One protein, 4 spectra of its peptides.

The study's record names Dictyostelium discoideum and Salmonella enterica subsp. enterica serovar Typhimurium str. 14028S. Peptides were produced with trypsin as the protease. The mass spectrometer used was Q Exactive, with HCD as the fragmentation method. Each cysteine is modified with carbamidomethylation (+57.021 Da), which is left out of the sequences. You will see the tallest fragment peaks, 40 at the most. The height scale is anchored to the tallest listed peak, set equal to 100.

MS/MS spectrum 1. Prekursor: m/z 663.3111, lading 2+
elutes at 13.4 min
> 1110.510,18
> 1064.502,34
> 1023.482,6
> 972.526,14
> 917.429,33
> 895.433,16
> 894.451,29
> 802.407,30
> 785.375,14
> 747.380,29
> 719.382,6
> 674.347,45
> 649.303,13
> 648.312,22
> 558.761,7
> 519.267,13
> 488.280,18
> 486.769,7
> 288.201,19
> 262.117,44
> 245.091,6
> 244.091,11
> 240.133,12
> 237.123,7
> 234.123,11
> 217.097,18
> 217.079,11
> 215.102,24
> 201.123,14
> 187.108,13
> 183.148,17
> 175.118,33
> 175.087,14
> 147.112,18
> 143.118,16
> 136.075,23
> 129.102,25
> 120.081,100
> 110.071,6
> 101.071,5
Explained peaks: 101.071 [Q immonium] | 120.081 [F immonium] | 175.118 [y1] | 234.123 [a2] | 244.091 [DQ internal] | 245.091 [b2-NH3] | 262.117 [b2] | 288.201 [y2] | 488.280 [y4] | 674.347 [y6] | 785.375 [y7-NH3] | 802.407 [y7] | 917.429 [y8] | 1064.502 [y9]
Call: FNFDQGEAEIR (confidence 0.99)

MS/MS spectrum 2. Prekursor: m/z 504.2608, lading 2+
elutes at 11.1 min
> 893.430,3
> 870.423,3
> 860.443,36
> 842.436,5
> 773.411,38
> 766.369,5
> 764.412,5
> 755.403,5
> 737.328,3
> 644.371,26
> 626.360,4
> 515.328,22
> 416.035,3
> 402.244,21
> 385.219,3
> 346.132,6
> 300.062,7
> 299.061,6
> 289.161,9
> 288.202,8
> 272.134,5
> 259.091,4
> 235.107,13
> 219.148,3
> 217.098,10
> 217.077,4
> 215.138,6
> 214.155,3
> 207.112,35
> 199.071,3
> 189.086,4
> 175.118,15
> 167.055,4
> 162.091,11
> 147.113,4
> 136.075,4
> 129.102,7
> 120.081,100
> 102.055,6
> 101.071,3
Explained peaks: 102.055 [E immonium] | 120.081 [F immonium] | 175.118 [y1] | 207.112 [a2] | 217.098 [b2-H2O] | 235.107 [b2] | 259.091 [EE internal] | 272.134 [y2-NH3] | 289.161 [y2] | 385.219 [y3-NH3] | 402.244 [y3] | 515.328 [y4] | 626.360 [y5-H2O] | 644.371 [y5] | 755.403 [y6-H2O] | 773.411 [y6] | 842.436 [y7-H2O] | 860.443 [y7]
Call: FSEEILNR (confidence 0.99)

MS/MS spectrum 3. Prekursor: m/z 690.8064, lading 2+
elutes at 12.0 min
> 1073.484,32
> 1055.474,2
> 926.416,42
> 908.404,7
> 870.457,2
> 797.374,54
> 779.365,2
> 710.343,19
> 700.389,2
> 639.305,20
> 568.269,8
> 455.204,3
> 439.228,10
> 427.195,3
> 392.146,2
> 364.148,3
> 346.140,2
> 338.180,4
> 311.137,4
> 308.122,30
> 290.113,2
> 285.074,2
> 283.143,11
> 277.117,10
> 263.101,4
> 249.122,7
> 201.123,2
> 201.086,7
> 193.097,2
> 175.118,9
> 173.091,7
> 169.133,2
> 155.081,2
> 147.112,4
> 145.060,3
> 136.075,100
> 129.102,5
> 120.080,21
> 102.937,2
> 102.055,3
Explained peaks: 102.055 [E immonium] | 120.080 [F immonium] | 136.075 [Y immonium] | 145.060 [b2] | 173.091 [AE-CO internal] | 175.118 [y1] | 201.086 [AE internal] | 249.122 [FE-CO internal] | 277.117 [FE internal] | 283.143 [YF-CO internal] | 290.113 [b3-H2O] | 308.122 [b3] | 311.137 [YF internal] | 338.180 [y2] | 346.140 [FES-H2O internal] | 364.148 [FES internal] | 439.228 [y3] | 568.269 [y4] | 639.305 [y5] | 710.343 [y6] | 779.365 [y7-H2O] | 797.374 [y7] | 908.404 [y8-H2O] | 926.416 [y8] | 1055.474 [y9-H2O] | 1073.484 [y9]
Call: SGYFESAAETYR (confidence 0.99)

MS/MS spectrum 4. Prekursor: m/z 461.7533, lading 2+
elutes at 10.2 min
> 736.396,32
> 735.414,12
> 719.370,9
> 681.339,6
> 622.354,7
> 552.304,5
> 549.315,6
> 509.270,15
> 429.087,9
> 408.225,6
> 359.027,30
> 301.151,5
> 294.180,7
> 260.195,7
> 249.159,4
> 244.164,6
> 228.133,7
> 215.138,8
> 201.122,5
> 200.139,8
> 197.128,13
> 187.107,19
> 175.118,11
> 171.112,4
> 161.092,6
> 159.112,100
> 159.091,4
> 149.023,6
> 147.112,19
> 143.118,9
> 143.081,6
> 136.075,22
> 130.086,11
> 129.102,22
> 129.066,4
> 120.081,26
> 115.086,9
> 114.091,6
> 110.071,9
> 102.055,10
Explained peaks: 120.081 [F immonium] | 129.102 [y1-H2O] | 130.086 [y1-NH3] | 147.112 [y1] | 159.112 [a2] | 187.107 [b2] | 197.128 [LT-H2O internal] | 200.139 [NL-CO internal] | 215.138 [LT internal] | 228.133 [NL internal] | 294.180 [y2] | 301.151 [b3] | 408.225 [y3] | 509.270 [y4] | 622.354 [y5] | 719.370 [y6-NH3] | 736.396 [y6]
Call: SVNLTNFK (confidence 0.99)

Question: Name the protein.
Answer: DOCK family protein (zizB, Q54CA8, Dictyostelium discoideum).